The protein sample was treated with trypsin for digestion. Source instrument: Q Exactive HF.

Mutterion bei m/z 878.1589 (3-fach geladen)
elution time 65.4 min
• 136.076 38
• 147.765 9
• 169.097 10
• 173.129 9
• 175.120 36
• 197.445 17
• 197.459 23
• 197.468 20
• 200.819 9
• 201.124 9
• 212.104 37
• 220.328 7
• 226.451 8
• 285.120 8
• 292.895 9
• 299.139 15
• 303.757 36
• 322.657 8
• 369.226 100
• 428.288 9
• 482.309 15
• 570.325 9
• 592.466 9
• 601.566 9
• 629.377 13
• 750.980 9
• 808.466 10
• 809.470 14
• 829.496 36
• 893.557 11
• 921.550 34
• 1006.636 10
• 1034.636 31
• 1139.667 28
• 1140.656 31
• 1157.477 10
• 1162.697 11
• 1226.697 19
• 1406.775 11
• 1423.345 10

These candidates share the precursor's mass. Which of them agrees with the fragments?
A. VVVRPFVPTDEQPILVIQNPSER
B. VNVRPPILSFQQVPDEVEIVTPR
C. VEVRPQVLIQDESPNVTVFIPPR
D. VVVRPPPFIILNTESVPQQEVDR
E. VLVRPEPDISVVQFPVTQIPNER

Option C, VEVRPQVLIQDESPNVTVFIPPR.

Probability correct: 0.99
Annotated peaks: 175.120 -> y1, 369.226 -> y3, 482.309 -> y4, 629.377 -> y5, 829.496 -> y7, 1139.667 -> y10, 570.325 -> y10++, 1226.697 -> y11, 808.466 -> b7, 921.550 -> b8, 1034.636 -> b9, 1162.697 -> b10, 1406.775 -> b12, 201.124 -> a2, 893.557 -> a8, 212.104 -> internal PN